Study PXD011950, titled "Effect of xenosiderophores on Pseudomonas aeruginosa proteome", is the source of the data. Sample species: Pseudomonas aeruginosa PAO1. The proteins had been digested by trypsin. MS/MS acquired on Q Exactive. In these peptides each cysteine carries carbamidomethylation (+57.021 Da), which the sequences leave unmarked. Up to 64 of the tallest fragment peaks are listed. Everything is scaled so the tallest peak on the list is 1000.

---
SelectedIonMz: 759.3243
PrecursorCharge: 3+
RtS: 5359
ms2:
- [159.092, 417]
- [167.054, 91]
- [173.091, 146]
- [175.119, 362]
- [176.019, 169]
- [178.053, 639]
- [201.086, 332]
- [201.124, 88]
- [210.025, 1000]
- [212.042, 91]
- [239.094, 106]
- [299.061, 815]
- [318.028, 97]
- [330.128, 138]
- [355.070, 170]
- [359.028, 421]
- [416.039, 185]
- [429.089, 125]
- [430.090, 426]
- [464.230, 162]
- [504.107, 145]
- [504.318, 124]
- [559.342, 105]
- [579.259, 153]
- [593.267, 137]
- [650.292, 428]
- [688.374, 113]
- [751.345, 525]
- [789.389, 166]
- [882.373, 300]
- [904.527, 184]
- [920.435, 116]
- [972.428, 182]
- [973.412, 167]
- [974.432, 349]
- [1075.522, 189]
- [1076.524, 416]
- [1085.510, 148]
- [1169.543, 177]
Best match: AEEYGSHDKTFEMTADGTMR
Conf.: 0.90
Modified residues: none | Chemical formula: C94H142N26O36S2 | Precursor error: -0.5 ppm | Bond coverage: 8 of 19 | Neutral mass: 2274.951 Da
Peak identities:
* 173.091 = a2
* 175.119 = y1
* 201.086 = b2
* 330.128 = b3
* 464.230 = y4
* 579.259 = y5
* 650.292 = y6
* 751.345 = y7
* 882.373 = y8